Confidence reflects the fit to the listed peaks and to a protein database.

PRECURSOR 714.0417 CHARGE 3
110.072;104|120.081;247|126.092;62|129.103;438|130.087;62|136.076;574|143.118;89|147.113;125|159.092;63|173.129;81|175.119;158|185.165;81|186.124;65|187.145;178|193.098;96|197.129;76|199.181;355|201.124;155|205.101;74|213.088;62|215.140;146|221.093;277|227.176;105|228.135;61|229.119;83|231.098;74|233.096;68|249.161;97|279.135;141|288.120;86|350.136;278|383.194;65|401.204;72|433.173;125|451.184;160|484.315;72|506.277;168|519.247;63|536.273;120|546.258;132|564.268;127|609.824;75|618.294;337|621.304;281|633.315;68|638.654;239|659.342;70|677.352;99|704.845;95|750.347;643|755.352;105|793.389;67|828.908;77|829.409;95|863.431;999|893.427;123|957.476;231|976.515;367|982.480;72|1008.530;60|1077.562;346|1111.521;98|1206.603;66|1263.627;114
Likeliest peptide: LIKEADIFVENLHPGAMDK
ID confidence: 0.99
Mods: none; Molecular formula: C96H154N24O29S; Calculated mass: 2139.1034 Da; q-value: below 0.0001; Observed mass: 2139.103 Da; Stretches of unproven order: D6-V9, N11-L12, P14-D18
Ion assignments: 147.113 is y(1) | 618.294 is y(6) | 755.352 is y(7) | 982.480 is y(9) | 1111.521 is y(10) | 793.389 is y(14)²⁺ | 828.908 is y(15)²⁺ | 893.427 is y(16)²⁺ | 957.476 is y(17)²⁺ | 638.654 is y(17)³⁺ | 227.176 is b(2) | 484.315 is b(4) | 129.103 is y(1)-H2O | 130.087 is y(1)-NH3 | 199.181 is a(2) | 110.072 is H immonium | 120.081 is F immonium | 829.409 is y(15)²⁺ iso1
Looks chimeric with: YGETLLEDSMIR, 2+, precursor 713.85. Ions: 175.119 is y(1) | 221.093 is b(2) | 350.136 is b(3) | 451.184 is b(4) | 506.277 is y(4) | 564.268 is b(5) | 621.304 is y(5) | 677.352 is b(6) | 750.347 is y(6) | 863.431 is y(7) | 976.515 is y(8) | 1077.562 is y(9) | 1206.603 is y(10) | 1263.627 is y(11)

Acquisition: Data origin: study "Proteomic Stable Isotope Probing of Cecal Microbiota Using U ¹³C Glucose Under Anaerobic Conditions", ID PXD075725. Proteomic stable isotope probing was used to identify active members of mouse cecal microbiota that assimilate carbon from glucose. Cecal microbiota were incubated anaerobically in deoxygenated M9 medium with 100% U-13C glucose, and proteins were analysed by metaproteomics to measure 13C incorporation. Sample conditions: organism: mouse cecal microbiota; treatment: 100% U-13C glucose labelling; medium: deoxygenated M9 medium with 0.3 g/L sodium thioglycolate; setting: anaerobic incubation. Cleaved with trypsin. Spectra were acquired by HCD fragmentation; the instrument was Orbitrap Fusion Lumos.